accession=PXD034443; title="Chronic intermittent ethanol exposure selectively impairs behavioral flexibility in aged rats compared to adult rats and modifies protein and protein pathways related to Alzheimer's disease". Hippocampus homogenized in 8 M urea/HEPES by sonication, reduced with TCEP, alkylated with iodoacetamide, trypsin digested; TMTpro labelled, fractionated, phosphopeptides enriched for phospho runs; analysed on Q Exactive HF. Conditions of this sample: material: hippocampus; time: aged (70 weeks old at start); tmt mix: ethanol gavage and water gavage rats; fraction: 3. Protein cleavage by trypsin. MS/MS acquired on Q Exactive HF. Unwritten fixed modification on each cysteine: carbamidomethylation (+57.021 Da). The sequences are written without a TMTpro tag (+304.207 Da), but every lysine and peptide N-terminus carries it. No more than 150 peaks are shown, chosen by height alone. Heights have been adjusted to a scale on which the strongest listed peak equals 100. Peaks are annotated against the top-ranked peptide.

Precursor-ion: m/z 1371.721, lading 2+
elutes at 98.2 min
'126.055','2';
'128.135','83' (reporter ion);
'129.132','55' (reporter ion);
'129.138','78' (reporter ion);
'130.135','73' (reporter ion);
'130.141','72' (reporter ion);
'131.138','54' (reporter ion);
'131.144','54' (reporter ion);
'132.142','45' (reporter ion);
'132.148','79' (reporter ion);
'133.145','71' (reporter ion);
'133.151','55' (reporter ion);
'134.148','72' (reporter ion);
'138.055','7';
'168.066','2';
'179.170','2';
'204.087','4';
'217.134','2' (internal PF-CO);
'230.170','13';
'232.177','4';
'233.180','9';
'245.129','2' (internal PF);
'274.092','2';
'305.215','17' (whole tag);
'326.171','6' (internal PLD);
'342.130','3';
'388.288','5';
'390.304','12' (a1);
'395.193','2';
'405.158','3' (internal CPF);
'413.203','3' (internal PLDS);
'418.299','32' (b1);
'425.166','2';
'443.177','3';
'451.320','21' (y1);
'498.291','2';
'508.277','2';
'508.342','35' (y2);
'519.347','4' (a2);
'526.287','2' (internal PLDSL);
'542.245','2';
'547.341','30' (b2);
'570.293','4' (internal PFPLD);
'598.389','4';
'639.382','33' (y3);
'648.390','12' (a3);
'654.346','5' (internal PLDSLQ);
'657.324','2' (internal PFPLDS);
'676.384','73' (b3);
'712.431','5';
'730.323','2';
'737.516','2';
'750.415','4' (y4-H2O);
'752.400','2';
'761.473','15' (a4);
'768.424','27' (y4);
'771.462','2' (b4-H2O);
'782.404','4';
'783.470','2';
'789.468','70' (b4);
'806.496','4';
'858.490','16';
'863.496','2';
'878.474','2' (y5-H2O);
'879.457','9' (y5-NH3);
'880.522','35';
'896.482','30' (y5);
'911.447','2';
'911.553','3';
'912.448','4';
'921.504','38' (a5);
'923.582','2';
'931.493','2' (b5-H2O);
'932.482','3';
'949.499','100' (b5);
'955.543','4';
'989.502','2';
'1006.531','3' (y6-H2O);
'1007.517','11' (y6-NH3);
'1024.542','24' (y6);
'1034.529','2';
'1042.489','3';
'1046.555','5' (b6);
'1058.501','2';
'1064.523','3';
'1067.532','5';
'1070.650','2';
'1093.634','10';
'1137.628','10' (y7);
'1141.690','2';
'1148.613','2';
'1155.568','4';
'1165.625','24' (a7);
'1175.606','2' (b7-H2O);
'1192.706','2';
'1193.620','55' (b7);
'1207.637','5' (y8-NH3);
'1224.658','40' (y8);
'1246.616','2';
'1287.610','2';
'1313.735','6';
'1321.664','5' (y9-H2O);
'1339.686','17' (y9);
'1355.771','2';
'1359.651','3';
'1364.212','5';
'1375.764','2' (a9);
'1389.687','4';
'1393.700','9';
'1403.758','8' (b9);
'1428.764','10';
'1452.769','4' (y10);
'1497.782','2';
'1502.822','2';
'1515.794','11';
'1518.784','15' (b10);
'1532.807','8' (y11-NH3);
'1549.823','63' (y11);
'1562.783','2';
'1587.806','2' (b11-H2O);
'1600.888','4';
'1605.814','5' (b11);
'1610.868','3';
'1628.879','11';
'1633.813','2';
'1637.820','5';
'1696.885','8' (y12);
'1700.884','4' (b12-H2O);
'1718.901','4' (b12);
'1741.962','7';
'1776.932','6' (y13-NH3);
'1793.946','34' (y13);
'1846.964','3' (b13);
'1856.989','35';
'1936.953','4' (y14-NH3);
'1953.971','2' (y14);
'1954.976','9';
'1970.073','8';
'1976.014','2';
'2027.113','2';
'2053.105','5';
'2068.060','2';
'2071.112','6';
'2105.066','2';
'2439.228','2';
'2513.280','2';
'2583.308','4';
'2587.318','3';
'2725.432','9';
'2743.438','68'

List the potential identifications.
LEELCPFPLDSLQQEMGK, probability 0.99